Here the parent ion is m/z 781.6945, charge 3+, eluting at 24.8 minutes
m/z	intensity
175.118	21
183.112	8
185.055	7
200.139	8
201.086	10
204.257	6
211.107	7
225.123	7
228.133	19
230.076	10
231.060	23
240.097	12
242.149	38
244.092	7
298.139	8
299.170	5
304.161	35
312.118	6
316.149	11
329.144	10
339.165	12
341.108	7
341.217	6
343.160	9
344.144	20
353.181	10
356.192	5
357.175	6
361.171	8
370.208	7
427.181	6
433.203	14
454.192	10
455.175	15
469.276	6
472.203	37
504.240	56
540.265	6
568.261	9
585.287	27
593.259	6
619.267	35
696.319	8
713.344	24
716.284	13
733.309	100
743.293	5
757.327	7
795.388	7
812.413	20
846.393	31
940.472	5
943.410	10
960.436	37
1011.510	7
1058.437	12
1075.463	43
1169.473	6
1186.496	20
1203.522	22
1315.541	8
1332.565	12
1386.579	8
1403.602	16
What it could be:
#1 N[Deamidated]DLQLQVQAEQDNLNDAEER (55%)
#2 NDLQ[Deamidated]LQVQAEQDNLNDAEER (35%)
Too few site-determining ions to place the modification firmly.
Protein: Myosin-6 (Myh6, Q02566); Species: Mus musculus; Precursor neutral mass: 2342.062 Da
What each peak is under the best match:
m/z 175.118: y1
m/z 304.161: y2
m/z 433.203: y3
m/z 504.240: y4
m/z 619.267: y5
m/z 733.309: y6
m/z 846.393: y7
m/z 960.436: y8
m/z 1075.463: y9
m/z 1203.522: y10
m/z 1332.565: y11
m/z 1403.602: y12
m/z 231.060: b2
m/z 344.144: b3
m/z 472.203: b4
m/z 585.287: b5
m/z 713.344: b6
m/z 812.413: b7
m/z 940.472: b8
m/z 1011.510: b9
m/z 716.284: y6-NH3
m/z 943.410: y8-NH3
m/z 1058.437: y9-NH3
m/z 1186.496: y10-NH3
m/z 593.259: y10-H2O++
m/z 1315.541: y11-NH3
m/z 1386.579: y12-NH3
m/z 757.327: y13-H2O++
m/z 454.192: b4-H2O
m/z 455.175: b4-NH3
m/z 568.261: b5-NH3
m/z 696.319: b6-NH3
m/z 795.388: b7-NH3
m/z 316.149: a3
m/z 200.139: internal QV-CO
m/z 201.086: internal AE
m/z 228.133: internal QV
m/z 230.076: internal DN
m/z 242.149: internal LQ
m/z 244.092: internal QD
m/z 299.170: internal VQA
m/z 329.144: internal QAE
m/z 341.217: internal LQV
m/z 343.160: internal DNL
m/z 356.192: internal QVQ
m/z 357.175: internal DLQ
m/z 370.208: internal QLQ
m/z 469.276: internal QLQV

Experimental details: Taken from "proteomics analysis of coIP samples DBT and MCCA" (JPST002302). Material from Mus musculus was analysed. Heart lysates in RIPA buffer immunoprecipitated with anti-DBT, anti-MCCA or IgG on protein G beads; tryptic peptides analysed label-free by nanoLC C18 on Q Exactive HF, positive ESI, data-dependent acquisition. Conditions of this sample: genotype: wild type; treatment: anti-MCCA antibody pull-down. Protein cleavage by trypsin. Ions fragmented via HCD.